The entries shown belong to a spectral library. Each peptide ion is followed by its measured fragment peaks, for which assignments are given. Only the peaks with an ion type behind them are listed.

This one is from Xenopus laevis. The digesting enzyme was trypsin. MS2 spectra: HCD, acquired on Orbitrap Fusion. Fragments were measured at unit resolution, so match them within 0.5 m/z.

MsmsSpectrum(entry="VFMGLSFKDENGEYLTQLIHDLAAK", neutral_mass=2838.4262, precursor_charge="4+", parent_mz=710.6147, ions=[(120.2, 19, "Imm-F"), (129.1, 36, "y1-H2O+"), (136.0, 54, "Imm-Y"), (147.2, 36, "y1+"), (218.2, 21, "y2+"), (219.2, 100, "a2+"), (247.2, 77, "b2+"), (378.3, 12, "b3+"), (463.0, 10, "y12+++"), (654.3, 45, "y6+"), (821.6, 88, "y22+++"), (865.5, 44, "y23+++"), (866.2, 35, "b15++"), (991.5, 16, "y9-NH3+"), (1029.5, 13, "y18++"), (1109.7, 20, "y10+"), (1222.6, 12, "y11+ or y22-H2O++"), (1231.8, 11, "y22++")])
Match probability: 0.99